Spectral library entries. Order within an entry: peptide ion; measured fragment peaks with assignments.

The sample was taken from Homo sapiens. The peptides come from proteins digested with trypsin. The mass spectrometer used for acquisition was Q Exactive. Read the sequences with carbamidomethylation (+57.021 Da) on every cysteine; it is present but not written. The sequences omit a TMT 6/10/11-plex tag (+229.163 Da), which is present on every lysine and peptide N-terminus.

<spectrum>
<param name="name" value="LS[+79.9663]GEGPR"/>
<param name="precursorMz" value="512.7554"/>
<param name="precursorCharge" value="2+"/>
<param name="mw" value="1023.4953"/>
<productMz>110.071 112.087 113.070 115.086 116.070 154.061 157.108 158.092 167.081 171.087 173.149 175.119 175.156 186.152 213.086 225.134 226.118 227.102 230.170 241.170 244.128 248.180 251.113 252.098 267.156 268.140 269.124 285.166 286.150 303.177 315.259 343.253 376.222 383.167 384.280 400.229 402.216 402.290 410.160 412.274 430.285 454.761 463.765 472.771 498.230 509.327 515.256 526.353 552.369 560.285 570.381 584.277 624.354 641.378 642.364 697.363 722.329 754.385 769.403 770.401 771.406 788.413 789.422 790.417</productMz>
<abundance>3 8 2 4 7 4 4 7 2 2 5 27 4 3 2 2 3 4 37 10 2 3 3 3 3 7 6 8 15 100 11 14 3 2 2 2 3 3 2 30 12 3 13 21 2 3 9 3 3 3 2 2 27 2 33 2 3 3 2 4 7 2 3 5</abundance>
<ion>"" "R-NH3 immonium" "" "" "" "" "y1-H2O+" "y1-NH3+" "" "" "" "y1+" "" "" "" "" "" "" "cleaved tag" "" "" "" "" "" "" "" "" "" "" "" "a1+" "b1+" "" "" "" "" "" "" "" "b2-H3PO4+" "" "" "precursor-H3PO4++" "" "y5-NH3+" "" "y5+" "" "" "" "" "y6-H3PO4+" "" "" "" "" "" "" "" "" "" "" "" ""</ion>
</spectrum>
Confidence in the match: very likely, 95%

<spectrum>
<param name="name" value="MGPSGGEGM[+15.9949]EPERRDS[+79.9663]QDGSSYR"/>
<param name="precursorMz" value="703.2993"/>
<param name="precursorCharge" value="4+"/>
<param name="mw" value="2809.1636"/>
<productMz>112.087 113.071 115.086 116.071 120.081 136.075 141.065 155.081 158.092 173.149 175.119 187.071 206.092 223.107 226.118 230.170 244.092 283.143 292.656 321.154 321.171 333.215 361.210 370.228 376.273 400.228 418.231 425.215 506.563 511.565 512.239 565.951 569.267 574.321 589.947 601.938 602.318 612.953 623.308 646.297 649.255 654.321 654.806 658.802 659.338 662.803 663.053 667.556 667.803 684.293 688.364 693.981 716.359 750.335 759.338 768.345 812.351 817.408 845.401 854.418 881.373 893.889 902.421 934.386</productMz>
<abundance>16 9 14 10 24 95 7 9 20 7 62 11 7 10 8 69 8 21 17 7 10 16 23 8 8 8 64 9 7 7 13 9 100 10 24 9 14 7 11 11 8 28 26 8 18 26 40 12 7 16 7 10 37 9 18 8 13 15 19 7 27 7 21 14</abundance>
<ion>"R-NH3 immonium" "" "" "" "" "Y immonium" "" "int(GP)" "y1-NH3+" "" "y1+" "int(GE)" "" "" "" "cleaved tag" "int(QD)" "" "" "y2-NH3+" "" "a1+" "b1+" "" "" "" "b2+" "y3+" "" "" "" "" "y5+" "a4+" "" "" "b4+" "" "" "" "" "" "y11-H3PO4++" "" "b5+" "" "" "" "" "y6+" "a6+" "" "b6+" "" "" "" "y7+" "a7+" "b7+" "" "" "" "b8+" ""</ion>
</spectrum>
Confidence in the match: near certain, 99%

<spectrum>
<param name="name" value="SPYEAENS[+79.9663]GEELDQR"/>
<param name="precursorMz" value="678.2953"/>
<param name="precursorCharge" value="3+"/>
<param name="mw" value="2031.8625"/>
<productMz>110.071 112.087 136.075 155.081 158.092 169.133 173.149 175.119 186.153 193.633 198.135 214.180 215.139 230.170 245.076 255.145 272.171 273.212 286.150 286.702 289.206 301.207 303.177 317.202 341.193 376.275 419.255 427.286 430.249 475.343 483.776 492.783 531.290 541.292 546.334 547.292 547.344 549.322 553.294 559.289 564.743 572.396 577.319 587.323 594.309 602.333 629.418 632.322 636.342 650.336 660.328 674.318 684.850 693.854 706.359 707.400 742.374 742.874 747.349 775.366 777.395 803.360 876.387 916.443</productMz>
<abundance>30 15 7 9 9 6 8 64 7 8 13 8 6 59 7 11 100 6 11 7 8 9 62 29 7 41 13 6 16 18 19 7 13 10 47 88 64 12 35 14 8 10 29 16 14 6 9 6 7 10 13 76 30 8 42 18 9 12 13 17 15 65 6 22</abundance>
<ion>"" "R-NH3 immonium" "Y immonium" "" "y1-NH3+" "" "" "y1+" "" "" "" "" "" "cleaved tag" "" "" "" "" "y2-NH3+" "" "a1+" "" "y2+" "b1+" "" "" "" "" "" "" "" "" "y4+" "" "" "" "" "a3+" "" "" "" "" "b3+" "" "" "" "" "" "" "" "y5+" "" "" "" "b4+" "" "" "" "" "" "b5+" "" "" ""</ion>
</spectrum>
Confidence in the match: near certain, 99%

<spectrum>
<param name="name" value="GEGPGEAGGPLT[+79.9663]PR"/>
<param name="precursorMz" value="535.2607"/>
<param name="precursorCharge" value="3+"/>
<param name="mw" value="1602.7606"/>
<productMz>112.087 115.086 116.070 120.080 155.081 158.092 166.053 173.091 175.119 181.096 183.149 212.102 212.139 230.170 248.181 254.161 255.144 259.196 272.171 283.176 284.123 285.657 287.191 291.205 294.180 305.163 332.164 338.182 355.208 369.224 376.275 377.238 388.238 414.263 414.292 415.301 416.233 416.296 436.231 442.285 445.260 455.244 468.292 472.253 473.255 486.241 496.287 565.344 566.270 570.308 583.355 599.334 609.318 622.365 626.328 627.328 662.363 679.387 697.397 728.375 750.423 756.370 768.436 777.366</productMz>
<abundance>3 4 3 4 11 3 5 3 20 4 8 6 3 17 4 4 12 4 80 9 8 4 8 6 7 4 10 4 12 3 4 20 11 14 4 3 30 5 5 8 9 15 22 4 100 3 4 18 6 6 4 13 6 15 3 56 4 42 10 24 12 38 3 3</abundance>
<ion>"R-NH3 immonium" "" "" "" "int(GP)" "y1-NH3+" "" "" "y1+" "" "" "int(GPG)" "" "cleaved tag" "" "y2-H2O+" "y2-NH3+" "a1+" "y2+" "y5-H3PO4++" "int(EGP)" "" "b1+" "" "" "" "y5++" "" "y3-H3PO4+" "" "" "" "a2+" "" "" "" "b2+" "" "" "" "a3+" "b3-H2O+" "y4-H3PO4+" "" "b3+" "" "" "y5-H3PO4+" "y4+" "b4+" "" "a5+" "b5-H2O+" "y6-H3PO4+" "" "b5+" "" "y7-H3PO4+" "" "a6+" "y8-H3PO4+" "b6+" "" "y7+"</ion>
</spectrum>
Confidence in the match: near certain, 99%